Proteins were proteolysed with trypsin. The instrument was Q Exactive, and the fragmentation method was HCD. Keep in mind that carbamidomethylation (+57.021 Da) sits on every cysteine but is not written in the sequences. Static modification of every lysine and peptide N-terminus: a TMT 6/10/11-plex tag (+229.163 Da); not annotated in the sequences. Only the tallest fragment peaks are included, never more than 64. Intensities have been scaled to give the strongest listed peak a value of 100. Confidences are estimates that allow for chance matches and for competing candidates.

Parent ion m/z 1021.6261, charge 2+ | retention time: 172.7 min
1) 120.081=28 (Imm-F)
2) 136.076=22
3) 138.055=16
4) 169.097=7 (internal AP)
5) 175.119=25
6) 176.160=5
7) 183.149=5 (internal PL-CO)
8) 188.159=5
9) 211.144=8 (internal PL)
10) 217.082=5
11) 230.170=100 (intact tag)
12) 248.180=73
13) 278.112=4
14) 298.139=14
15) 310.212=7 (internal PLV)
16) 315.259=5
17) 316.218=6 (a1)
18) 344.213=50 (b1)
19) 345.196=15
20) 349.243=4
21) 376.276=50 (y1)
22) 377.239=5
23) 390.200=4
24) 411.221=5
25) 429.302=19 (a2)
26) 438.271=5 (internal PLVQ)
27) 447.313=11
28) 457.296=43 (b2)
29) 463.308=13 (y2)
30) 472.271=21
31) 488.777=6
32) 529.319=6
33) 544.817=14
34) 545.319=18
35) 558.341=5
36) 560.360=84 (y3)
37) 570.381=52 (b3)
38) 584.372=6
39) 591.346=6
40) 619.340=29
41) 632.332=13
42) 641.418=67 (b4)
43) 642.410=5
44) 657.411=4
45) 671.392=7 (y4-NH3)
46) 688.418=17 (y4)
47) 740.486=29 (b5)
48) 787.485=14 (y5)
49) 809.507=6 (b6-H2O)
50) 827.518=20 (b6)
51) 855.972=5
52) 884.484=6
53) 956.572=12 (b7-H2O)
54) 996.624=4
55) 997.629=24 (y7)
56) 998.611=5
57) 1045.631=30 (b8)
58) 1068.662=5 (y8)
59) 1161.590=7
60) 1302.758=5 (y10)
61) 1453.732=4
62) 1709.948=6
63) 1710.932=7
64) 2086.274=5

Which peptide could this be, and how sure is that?
- NILAVSFAPLVQPSK (firm, 99%)

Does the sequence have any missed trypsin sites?
No, none.

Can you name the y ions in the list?
y1, y2, y3, y4, y5, y7, y8 and y10.

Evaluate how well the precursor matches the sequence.
Error +1.7 ppm vs. calculated m/z 1021.6243.

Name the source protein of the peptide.
Protein-L-isoaspartate O-methyltransferase domain-containing protein 1 (PCMTD1, Q96MG8), residues 210 to 224.